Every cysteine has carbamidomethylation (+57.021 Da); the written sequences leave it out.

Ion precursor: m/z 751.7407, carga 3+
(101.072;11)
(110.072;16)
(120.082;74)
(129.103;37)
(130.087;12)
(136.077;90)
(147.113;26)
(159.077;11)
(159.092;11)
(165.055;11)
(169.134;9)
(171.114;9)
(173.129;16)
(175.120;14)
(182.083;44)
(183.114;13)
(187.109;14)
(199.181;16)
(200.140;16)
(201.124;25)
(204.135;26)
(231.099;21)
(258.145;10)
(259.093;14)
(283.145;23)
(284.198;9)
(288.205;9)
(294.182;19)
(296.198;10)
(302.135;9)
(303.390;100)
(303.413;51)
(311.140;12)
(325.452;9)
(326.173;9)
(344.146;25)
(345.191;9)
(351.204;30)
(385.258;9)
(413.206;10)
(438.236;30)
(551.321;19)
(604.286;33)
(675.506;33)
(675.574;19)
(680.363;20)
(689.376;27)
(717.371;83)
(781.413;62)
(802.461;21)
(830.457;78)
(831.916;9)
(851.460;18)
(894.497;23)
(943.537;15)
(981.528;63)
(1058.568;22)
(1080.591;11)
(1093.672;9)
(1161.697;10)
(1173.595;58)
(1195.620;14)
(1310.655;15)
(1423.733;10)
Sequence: ARDFNIILDDVSLTELSFGK
Estimated probability: 90%
Chemical formula: C101H161N25O33 | Mass error: +13.9 ppm | Intensity explained: 59% | Cleavages seen: 15 of 19 | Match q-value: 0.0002 | Protein match: Prohibitin (Phb2, A8DYI6) | Precursor neutral mass: 2252.200 Da
Ions assigned:
120.082: immonium F
129.103: y1-H2O
130.087: y1-NH3
147.113: y1
173.129: int SL-CO
183.114: int SL-H2O
187.109: y2-NH3
201.124: int SL
204.135: y2
231.099: int TE
302.135: int DVS
344.146: int LDD
351.204: y3
438.236: y4
551.321: y5
604.286: b5
680.363: y6
689.376: a6
717.371: b6
781.413: y7
802.461: a7
830.457: b7
894.497: y8
943.537: b8
981.528: y9
1058.568: b9
1080.591: y10
1173.595: b10
1195.620: y11
1310.655: y12
1423.733: y13

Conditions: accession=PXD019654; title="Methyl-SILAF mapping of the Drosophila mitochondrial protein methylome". The sample was obtained from Drosophila melanogaster. Peptides were generated by digestion with trypsin. How were the ions fragmented? By HCD.